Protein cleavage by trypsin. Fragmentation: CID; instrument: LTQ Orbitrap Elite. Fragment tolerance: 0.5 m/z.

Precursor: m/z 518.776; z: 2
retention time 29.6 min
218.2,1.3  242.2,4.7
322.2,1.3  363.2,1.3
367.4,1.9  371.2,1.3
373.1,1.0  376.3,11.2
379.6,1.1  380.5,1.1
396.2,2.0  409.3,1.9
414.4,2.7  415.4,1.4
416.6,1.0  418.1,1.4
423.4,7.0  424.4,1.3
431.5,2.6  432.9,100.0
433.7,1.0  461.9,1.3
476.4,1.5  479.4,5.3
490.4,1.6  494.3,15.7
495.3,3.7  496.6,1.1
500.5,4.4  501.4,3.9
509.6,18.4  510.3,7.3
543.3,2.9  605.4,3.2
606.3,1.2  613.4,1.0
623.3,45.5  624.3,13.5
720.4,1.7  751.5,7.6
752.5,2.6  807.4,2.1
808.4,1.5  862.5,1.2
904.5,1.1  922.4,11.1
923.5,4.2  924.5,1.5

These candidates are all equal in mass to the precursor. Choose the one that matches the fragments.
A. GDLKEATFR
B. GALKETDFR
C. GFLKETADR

A
Matches among the b and y ions: 12 for A, 5 for B and 5 for C.

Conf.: 0.99
Identified fragments: 376.3 = y6^2, 414.4 = b4, 432.9 = y7^2, 494.3 = y4, 495.3 = y4 13C, 509.6 = parent-H2O^2, 543.3 = b5, 605.4 = y5-H2O, 623.3 = y5, 624.3 = y5 13C, 751.5 = y6, 752.5 = y6 13C